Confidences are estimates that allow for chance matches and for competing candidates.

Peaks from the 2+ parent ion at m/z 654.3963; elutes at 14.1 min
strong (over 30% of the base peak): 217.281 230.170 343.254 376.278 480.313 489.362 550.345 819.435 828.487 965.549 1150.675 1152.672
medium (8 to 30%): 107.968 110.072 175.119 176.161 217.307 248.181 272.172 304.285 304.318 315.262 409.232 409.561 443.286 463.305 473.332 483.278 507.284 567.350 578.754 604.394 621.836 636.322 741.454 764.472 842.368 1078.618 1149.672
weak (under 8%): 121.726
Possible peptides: {"(tmt)-LHSHDIK(tmt)": "confident"}
Mods: a TMT 6/10/11-plex tag on the N-terminus and a TMT 6/10/11-plex tag on K7
Elemental formula: C53[13C]8H100N14[15N]2O15
Bond coverage: 6 of 6
Protein: Stromal cell-derived factor 2-like 1 (Sdf2l1, D4A9Y0)
Residues: 52-58
Neutral mass: 1306.778 Da
Explained peaks: 110.07 -> imm H, 230.17 -> intact tag, 315.26 -> a1, 343.25 -> b1, 376.28 -> y1, 480.31 -> b2, 483.28 -> y6++, 489.36 -> y2, 567.35 -> b3, 604.39 -> y3, 741.45 -> y4, 819.44 -> b5, 828.49 -> y5, 965.55 -> y6

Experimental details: The sample is from Rattus norvegicus. The sample was digested using trypsin. These are HCD spectra acquired on Q Exactive HF.